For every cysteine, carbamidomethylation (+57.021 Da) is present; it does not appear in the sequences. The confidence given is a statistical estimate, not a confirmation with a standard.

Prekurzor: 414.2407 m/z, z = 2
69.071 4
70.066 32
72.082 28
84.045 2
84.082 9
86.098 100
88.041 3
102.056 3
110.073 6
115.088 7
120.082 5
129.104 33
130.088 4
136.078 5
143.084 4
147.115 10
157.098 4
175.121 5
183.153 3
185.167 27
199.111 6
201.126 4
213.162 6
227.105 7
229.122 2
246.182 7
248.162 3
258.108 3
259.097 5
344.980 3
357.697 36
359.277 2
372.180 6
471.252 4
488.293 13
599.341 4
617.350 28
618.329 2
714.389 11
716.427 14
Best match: LSHIETK
Chance of being right: 0.65
Measured neutral mass: 826.467 Da
Peak identities: E-H2O immonium at 84.045 | K-NH3 immonium at 84.082 | L/I immonium at 86.098 | E immonium at 102.056 | H immonium at 110.073 | y1-H2O at 129.104 | y1-NH3 at 130.088 | y1 at 147.115 | b2 at 201.126 | y2 at 248.162 | y6^2 at 357.697 | y6 at 714.389

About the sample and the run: Taxonomy: Homo sapiens. The peptides result from digestion with trypsin. Tandem mass spectra were obtained on Q Exactive by means of HCD fragmentation.